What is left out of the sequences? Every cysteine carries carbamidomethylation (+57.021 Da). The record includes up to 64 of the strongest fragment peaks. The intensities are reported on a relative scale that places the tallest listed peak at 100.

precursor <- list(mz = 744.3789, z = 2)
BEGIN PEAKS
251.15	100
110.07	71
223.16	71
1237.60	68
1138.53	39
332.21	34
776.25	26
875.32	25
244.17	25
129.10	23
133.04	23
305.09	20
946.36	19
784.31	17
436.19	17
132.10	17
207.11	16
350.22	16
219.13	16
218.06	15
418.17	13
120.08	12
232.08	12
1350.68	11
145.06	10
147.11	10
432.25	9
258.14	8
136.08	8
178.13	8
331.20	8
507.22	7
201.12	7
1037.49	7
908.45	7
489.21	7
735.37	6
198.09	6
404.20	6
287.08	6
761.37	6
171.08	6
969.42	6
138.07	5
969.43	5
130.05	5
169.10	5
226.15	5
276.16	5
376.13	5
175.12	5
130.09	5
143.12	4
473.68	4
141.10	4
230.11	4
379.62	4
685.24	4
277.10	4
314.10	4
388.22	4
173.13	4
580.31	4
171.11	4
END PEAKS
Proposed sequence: HLVTEFNSQTSPK (prob. 99%)
Calculated monoisotopic mass: 1486.7416 Da | Precursor error: +1.1 ppm | Share of listed intensity explained: 59% | Bonds covered: 10 of 12 | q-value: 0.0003 | Taxon: Mus musculus | Precursor neutral mass: 1486.743 Da
Fragment assignments:
BEGIN PEAKS
251.15	100 = b(2)
110.07	71 = immonium H
223.16	71 = a(2)
1237.60	68 = y(11)
1138.53	39 = y(10)
332.21	34 = b(3)-H2O
776.25	26 = unknown
875.32	25 = unknown
244.17	25 = y(2)
129.10	23 = y(1)-H2O
133.04	23 = unknown
305.09	20 = unknown
946.36	19 = unknown
784.31	17 = unknown
436.19	17 = unknown
132.10	17 = unknown
207.11	16 = unknown
350.22	16 = b(3)
219.13	16 = unknown
218.06	15 = unknown
418.17	13 = unknown
120.08	12 = immonium F
232.08	12 = unknown
1350.68	11 = y(12)
145.06	10 = unknown
147.11	10 = y(1)
432.25	9 = y(4)
258.14	8 = unknown
136.08	8 = unknown
178.13	8 = unknown
331.20	8 = y(3)
507.22	7 = unknown
201.12	7 = int VT
1037.49	7 = y(9)
908.45	7 = y(8)
489.21	7 = unknown
735.37	6 = parent-H2O++
198.09	6 = unknown
404.20	6 = unknown
287.08	6 = unknown
761.37	6 = y(7)
171.08	6 = unknown
969.42	6 = unknown
138.07	5 = unknown
969.43	5 = unknown
130.05	5 = unknown
169.10	5 = unknown
226.15	5 = y(2)-H2O
276.16	5 = unknown
376.13	5 = unknown
175.12	5 = unknown
130.09	5 = y(1)-NH3
143.12	4 = unknown
473.68	4 = unknown
141.10	4 = unknown
230.11	4 = int QT
379.62	4 = unknown
685.24	4 = unknown
277.10	4 = unknown
314.10	4 = unknown
388.22	4 = unknown
173.13	4 = int VT-CO
580.31	4 = b(5)
171.11	4 = unknown
END PEAKS

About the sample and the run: Biological source: Mus musculus. Recorded for this sample: strain: NOD; material: pancreatic islets. The digestion used trypsin. Instrument for these spectra: timsTOF. Peaks come from MaxQuant's processed lists, in which most multiply charged fragments are given as 1+.